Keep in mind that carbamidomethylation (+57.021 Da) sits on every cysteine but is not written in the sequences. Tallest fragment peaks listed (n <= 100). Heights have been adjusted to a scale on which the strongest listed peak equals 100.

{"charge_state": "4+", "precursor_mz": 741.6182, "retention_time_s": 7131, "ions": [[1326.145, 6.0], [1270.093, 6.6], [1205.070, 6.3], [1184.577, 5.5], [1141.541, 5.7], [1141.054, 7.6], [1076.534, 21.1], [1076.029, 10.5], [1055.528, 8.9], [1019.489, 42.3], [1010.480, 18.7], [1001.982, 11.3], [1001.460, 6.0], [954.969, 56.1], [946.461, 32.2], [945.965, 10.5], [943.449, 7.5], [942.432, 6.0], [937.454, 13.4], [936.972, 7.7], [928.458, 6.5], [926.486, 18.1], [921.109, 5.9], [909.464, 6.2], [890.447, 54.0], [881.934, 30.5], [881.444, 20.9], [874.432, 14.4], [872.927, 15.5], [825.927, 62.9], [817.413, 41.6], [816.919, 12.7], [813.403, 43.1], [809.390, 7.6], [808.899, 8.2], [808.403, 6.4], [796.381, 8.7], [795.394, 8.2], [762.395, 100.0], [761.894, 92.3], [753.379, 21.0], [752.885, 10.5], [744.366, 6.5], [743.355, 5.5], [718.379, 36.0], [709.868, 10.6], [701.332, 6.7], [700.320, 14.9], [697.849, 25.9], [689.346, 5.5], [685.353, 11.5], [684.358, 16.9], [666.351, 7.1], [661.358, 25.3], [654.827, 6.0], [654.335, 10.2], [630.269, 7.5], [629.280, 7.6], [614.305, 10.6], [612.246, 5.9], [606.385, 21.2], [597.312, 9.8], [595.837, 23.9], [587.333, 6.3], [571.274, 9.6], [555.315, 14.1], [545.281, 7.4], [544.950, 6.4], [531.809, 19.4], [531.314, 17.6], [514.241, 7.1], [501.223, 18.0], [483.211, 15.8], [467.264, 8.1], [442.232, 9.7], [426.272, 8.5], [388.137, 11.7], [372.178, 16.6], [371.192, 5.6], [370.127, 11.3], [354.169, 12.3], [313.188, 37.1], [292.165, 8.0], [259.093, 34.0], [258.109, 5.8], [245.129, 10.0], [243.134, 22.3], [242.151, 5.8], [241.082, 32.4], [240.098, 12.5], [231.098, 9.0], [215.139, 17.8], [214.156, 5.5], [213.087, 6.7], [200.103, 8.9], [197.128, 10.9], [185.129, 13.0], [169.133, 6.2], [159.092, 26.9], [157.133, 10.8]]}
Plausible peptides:
1. IAQLEEELEEEQSNMELLNDRFRK [secure, 99%]
Elemental formula: C125H203N35O46S
Theoretical neutral mass: 2962.4342 Da
Precursor error: +3.2 ppm
Intensity explained: 75%
Cleavages seen: 16 of 23
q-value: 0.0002
Measured neutral mass: 2962.444 Da
Ion assignments: a2 = 157.13, b2 = 185.13, internal-AQ = 200.10, internal-QL-CO = 214.16, internal-LE-CO = 215.14, internal-EE-CO = 231.10, internal-EQ-H2O = 240.10, internal-EE-H2O = 241.08, internal-QL = 242.15, internal-LE = 243.13, internal-EQ = 258.11, internal-EE = 259.09, b3 = 313.19, internal-LEE-H2O = 354.17, internal-EEE-H2O = 370.13, internal-QLE = 371.19, internal-LEE = 372.18, internal-EEE = 388.14, b4 = 426.27, internal-AQLE = 442.23, internal-LEEE = 501.22, y8 2+ = 531.31, b5 = 555.32, y9 2+ = 595.84, y4 = 606.39, y10 2+ = 661.36, b6-H2O = 666.35, b6 = 684.36, y11-NH3 2+ = 709.87, y11 2+ = 718.38, y12-H2O 2+ = 752.89, y12-NH3 2+ = 753.38, y12 2+ = 761.89, y12 2+ M+1 = 762.40, b7-H2O = 795.39, b7-NH3 = 796.38, b7 = 813.40, y13-H2O 2+ = 816.92, y13-NH3 2+ = 817.41, y13 2+ = 825.93, y14-H2O 2+ = 881.44, y14-NH3 2+ = 881.93, y14 2+ = 890.45, b8-NH3 = 909.46, b8 = 926.49, y15-H2O 2+ = 945.97, y15-NH3 2+ = 946.46, y15 2+ = 954.97, y16-H2O 2+ = 1010.48, y16 2+ = 1019.49, b9 = 1055.53, y17 2+ = 1076.03, y17 2+ M+1 = 1076.53, b10 = 1184.58, y19 2+ = 1205.07, y21 2+ = 1326.15

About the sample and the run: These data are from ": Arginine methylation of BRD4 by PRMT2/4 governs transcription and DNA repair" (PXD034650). Origin (species): Homo sapiens. Recorded for this sample: strain: HEK293T; material: Myc-BRD4 immunoprecipitate gel band; genotype: overexpression of Myc-BRD4. The peptides come from proteins digested with trypsin. Fragmentation by HCD; spectra measured on Orbitrap Fusion Lumos.